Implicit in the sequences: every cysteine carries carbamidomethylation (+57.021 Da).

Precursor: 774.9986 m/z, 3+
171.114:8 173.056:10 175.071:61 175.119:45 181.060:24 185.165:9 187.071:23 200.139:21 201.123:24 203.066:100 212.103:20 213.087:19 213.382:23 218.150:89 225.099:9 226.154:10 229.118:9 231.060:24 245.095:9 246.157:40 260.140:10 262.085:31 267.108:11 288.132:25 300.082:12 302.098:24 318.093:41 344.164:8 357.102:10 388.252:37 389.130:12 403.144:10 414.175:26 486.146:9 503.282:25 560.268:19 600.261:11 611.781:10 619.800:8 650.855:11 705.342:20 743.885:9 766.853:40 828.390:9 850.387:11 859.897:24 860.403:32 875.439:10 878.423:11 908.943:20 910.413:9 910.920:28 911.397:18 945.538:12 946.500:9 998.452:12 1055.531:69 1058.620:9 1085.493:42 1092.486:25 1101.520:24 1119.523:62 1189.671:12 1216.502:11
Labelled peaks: y2 (218.150), y4 (388.252), y5 (503.282), y7 (705.342), y9 (875.439), y11 (1119.523), y11(2+) (560.268), y14(2+) (766.853), y15(2+) (859.897), y16(2+) (910.413), b2 (203.066), b3 (318.093), y2-H2O (200.139), y2-NH3 (201.123), y7-H2O(2+) (344.164), y11-CH4SO (1055.531), y11-H2O (1101.520), y12-H2O(2+) (619.800), y16-CH4SO(2+) (878.423), b3-H2O (300.082), b4-H2O (357.102), b5-H2O (486.146), a2 (175.071), internal VA (171.114), internal DG (173.056), internal GE (187.071), internal DD (231.060), internal PM(ox) (245.095), internal TW-CO (260.140), internal EH (267.108), internal TW (288.132), internal DGE (302.098), internal ASDD (389.130), internal DGET (403.144), internal FEH (414.175), y15(2+) 13C (860.403)
Leading candidate: SDDGETWFEHPM(ox)VASDDAVAK, secure
Chemical formula: C99H143N25O38S
Calculated mass: 2321.9747 Da
Precursor mass error: -0.3 ppm
Source protein: Ankyrin (DPMN_032705, A0A9D4RI74)
Residues: 106-126
Measured neutral mass: 2321.974 Da
Residues the ladder does not order: S1-D2, G4-E5, F8-H10, P11-M12, V13-A14, S15-D16, A18-V19, A20-K21

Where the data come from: Sample: Dreissena polymorpha. Cleaved with trypsin. Instrument | Q Exactive HF.